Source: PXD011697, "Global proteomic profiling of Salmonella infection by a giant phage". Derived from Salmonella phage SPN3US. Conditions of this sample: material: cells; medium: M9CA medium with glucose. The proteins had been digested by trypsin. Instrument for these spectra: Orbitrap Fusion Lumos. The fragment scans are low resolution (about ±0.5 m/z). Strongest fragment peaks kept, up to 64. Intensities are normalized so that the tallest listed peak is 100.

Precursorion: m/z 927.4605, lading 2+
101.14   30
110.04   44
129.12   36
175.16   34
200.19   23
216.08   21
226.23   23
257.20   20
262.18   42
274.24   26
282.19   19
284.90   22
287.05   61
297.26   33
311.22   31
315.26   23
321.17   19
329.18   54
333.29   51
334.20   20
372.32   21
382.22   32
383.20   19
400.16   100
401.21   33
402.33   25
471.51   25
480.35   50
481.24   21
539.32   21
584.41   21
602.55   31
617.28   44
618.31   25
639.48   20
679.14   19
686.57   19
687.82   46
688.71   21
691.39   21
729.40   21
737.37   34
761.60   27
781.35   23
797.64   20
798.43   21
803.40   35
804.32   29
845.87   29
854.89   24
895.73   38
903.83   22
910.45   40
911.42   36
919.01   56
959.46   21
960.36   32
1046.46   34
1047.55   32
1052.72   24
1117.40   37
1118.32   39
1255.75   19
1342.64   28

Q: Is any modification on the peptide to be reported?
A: No modification to report.

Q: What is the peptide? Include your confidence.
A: LSQAISHASGVGEHFADK 99%

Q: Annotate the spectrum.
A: 262.18 y2, 333.29 y3, 617.28 y5, 803.40 y7, 959.46 y9, 1046.46 y10, 1117.40 y11, 329.18 b3, 400.16 b4, 737.37 b7, 687.82 b14++, 761.60 b15++, 129.12 y1-H2O, 315.26 y3-H2O, 729.40 y6-NH3, 311.22 b3-H2O, 382.22 b4-H2O, 372.32 a4, 480.35 y4 or y9++, 110.04 H immonium, 401.21 b4 M+1